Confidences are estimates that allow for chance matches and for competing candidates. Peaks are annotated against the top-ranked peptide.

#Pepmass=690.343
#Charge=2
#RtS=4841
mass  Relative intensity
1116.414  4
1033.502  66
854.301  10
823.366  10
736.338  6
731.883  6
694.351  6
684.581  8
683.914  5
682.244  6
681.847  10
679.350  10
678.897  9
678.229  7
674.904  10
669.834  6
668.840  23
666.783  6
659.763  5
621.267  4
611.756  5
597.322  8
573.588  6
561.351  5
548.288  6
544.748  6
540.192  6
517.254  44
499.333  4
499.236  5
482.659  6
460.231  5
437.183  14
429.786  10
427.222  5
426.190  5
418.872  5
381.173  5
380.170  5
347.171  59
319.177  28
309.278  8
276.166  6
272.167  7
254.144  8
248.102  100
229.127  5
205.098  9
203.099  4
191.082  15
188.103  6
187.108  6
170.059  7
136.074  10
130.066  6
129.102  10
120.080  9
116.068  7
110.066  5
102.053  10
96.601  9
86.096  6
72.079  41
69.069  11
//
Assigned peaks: 380.17 y3, 437.18 y4, 736.34 y7, 823.37 y8, 1033.50 y10, 517.25 y10++, 191.08 b1, 248.10 b2, 347.17 b3, 319.18 a3, 597.32 PLSDAL internal, 72.08 Imm-V, 86.10 Imm-L/I, 120.08 Imm-F
Hits:
#1 [+43.0058]-FGVPLSDALGHSH: 0.90
Elemental formula: C61H90N18O19; Matched intensity: 54%; Bonds covered: 7 of 12; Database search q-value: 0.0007; From protein: Uncharacterized protein (HFX_1000, I3R3A8); Residues: 82-94

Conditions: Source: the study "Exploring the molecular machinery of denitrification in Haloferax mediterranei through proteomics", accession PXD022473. Organism of origin: Haloferax mediterranei ATCC 33500. Experimental condition: strain: R-4 (ATCC 33500); material: membrane fraction (detergent micelles); genotype: wild type; treatment: anaerobic with 50 mM nitrate (denitrifying); time: 6 days anaerobic incubation; medium: 20% salt water with 0.5% yeast extract; extract: Triton X-100 solubilised membrane proteins; method: reversed-phase peptide LC, positive ESI QTOF, Auto MS/MS. Digestion was done with trypsin. Acquired with CID fragmentation.